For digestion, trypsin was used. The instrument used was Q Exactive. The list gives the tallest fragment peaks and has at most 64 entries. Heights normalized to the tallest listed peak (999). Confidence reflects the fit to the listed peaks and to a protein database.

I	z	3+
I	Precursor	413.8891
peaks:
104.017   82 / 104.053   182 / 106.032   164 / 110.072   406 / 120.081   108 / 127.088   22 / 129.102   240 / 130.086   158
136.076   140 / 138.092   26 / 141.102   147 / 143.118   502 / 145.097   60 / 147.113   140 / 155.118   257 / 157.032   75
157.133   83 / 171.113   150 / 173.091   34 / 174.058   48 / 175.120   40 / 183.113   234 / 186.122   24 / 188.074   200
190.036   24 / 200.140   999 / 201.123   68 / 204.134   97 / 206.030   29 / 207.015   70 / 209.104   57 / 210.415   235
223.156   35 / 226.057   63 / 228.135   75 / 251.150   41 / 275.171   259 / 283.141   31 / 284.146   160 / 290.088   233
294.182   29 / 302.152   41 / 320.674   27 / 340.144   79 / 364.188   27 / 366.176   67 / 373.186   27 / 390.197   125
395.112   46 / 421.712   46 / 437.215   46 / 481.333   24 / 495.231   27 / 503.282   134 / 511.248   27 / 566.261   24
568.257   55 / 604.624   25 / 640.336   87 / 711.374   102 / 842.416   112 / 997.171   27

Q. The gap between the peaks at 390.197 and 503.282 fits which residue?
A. The match is leucine or isoleucine (L/I): gap 113.085, residue mass 113.084.

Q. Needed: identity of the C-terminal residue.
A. Lysine, i.e. K.

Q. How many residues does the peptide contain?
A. The peptide is 12 residues long.

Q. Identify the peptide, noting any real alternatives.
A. NIGIMAHIDAGK (very high, 99%)

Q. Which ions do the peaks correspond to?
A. 147.11 y1; 204.13 y2; 275.17 y3; 390.20 y4; 503.28 y5; 640.34 y6; 320.67 y6 2+; 711.37 y7; 842.42 y8; 421.71 y8 2+; 228.14 b2; 129.10 y1-H2O; 130.09 y1-NH3; 186.12 y2-H2O; 200.14 a2; 143.12 int(IG-CO); 171.11 int(IG); 209.10 int(AH); 223.16 int(HI-CO); 251.15 int(HI); 302.15 int(GIM); 340.14 int(MAH); 366.18 int(HID); 437.22 int(AHID); 104.05 immonium M; 110.07 immonium H

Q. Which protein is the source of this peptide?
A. Elongation factor G (fusA, P80868), residues 12 to 23.

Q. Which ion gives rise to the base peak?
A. m/z 200.140 is assigned as a2, that is, the first 2 residues (NI), charge 1+, minus CO.